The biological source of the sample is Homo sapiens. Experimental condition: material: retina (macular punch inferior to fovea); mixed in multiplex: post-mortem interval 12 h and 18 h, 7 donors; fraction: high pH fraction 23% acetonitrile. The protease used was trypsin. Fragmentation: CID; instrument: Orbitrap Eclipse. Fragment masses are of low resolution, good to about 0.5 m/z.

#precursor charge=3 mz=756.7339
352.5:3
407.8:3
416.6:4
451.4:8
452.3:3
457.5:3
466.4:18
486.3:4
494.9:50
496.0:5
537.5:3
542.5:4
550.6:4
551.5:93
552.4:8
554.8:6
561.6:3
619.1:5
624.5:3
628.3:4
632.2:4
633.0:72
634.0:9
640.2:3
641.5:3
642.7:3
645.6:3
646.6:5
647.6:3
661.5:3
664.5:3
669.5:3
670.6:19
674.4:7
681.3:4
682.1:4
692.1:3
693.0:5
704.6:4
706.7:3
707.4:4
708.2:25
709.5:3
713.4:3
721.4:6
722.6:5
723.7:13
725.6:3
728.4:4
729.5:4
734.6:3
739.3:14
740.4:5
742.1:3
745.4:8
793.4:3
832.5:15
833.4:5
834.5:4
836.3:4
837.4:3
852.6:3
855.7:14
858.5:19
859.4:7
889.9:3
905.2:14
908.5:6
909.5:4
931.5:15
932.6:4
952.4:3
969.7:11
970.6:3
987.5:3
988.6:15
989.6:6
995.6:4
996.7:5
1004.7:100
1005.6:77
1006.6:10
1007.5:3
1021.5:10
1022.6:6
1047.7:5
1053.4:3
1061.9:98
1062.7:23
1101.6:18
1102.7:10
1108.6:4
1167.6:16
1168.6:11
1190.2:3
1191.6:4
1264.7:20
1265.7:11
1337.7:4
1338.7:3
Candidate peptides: {"[+304.2071]-LDNGQVGLYPANYVEAIQ": "99%"}
Calculated mass: 2267.1759 Da
Share of listed intensity explained: 56%
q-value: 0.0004
Source protein: Protein kinase C and casein kinase substrate in neurons protein 2 (PACSIN2, Q9UNF0)
Taxon: Homo sapiens
Residues whose order the peaks leave open: L1-Q5, P10-A11, N12-Y13, A16-I17
Ions assigned: {"b6++": 466.4, "b7++": 494.9, "b8++": 551.5, "b9++": 633.0, "b5": 832.5, "b5 isotope": 833.4, "y7": 836.3, "b13++": 855.7, "b14++": 905.2, "b6": 931.5, "b6 isotope": 932.6, "b15++": 969.7, "b7": 988.6, "b7 isotope": 989.6, "y9 or b16++": 1004.7, "b17++": 1061.9, "b8": 1101.6, "b8 isotope": 1102.7, "y10": 1167.6, "y10 isotope": 1168.6, "b9": 1264.7, "b9 isotope": 1265.7, "y12": 1337.7, "y12 isotope": 1338.7}